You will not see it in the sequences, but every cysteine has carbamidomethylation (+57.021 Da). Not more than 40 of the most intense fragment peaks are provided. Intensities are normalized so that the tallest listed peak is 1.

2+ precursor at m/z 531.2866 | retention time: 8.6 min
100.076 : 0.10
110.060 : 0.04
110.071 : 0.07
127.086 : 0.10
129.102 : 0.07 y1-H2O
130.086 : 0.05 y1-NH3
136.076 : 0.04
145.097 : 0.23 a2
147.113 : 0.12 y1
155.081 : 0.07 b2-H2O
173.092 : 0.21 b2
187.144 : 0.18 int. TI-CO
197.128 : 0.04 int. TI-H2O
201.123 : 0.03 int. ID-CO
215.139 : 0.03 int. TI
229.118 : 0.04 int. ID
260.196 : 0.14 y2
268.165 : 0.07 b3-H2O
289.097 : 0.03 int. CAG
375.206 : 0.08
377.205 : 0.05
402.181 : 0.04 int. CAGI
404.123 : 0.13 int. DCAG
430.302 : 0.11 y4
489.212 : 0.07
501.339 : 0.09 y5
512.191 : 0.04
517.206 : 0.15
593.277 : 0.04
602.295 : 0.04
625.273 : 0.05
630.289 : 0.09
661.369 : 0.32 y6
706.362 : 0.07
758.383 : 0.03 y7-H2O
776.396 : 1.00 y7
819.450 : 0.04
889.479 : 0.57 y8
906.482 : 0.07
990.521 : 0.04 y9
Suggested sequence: ATIDCAGILK 0.99
Modified residues: only the fixed ones
Molecular formula: C45H80N12O15S
Error: -0.0 ppm
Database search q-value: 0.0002
Stretches of unproven order: G7-I8

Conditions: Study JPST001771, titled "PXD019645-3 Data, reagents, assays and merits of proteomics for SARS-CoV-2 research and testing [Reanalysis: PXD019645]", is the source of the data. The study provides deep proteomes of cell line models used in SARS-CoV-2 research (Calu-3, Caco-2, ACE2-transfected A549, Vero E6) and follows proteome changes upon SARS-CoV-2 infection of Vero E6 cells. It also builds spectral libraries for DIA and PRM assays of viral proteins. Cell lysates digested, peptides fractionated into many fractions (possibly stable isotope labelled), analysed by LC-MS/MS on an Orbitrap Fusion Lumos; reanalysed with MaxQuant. Experimental condition: material: cells. Peptides were generated by digestion with trypsin. Instrument for these spectra: Orbitrap Fusion Lumos.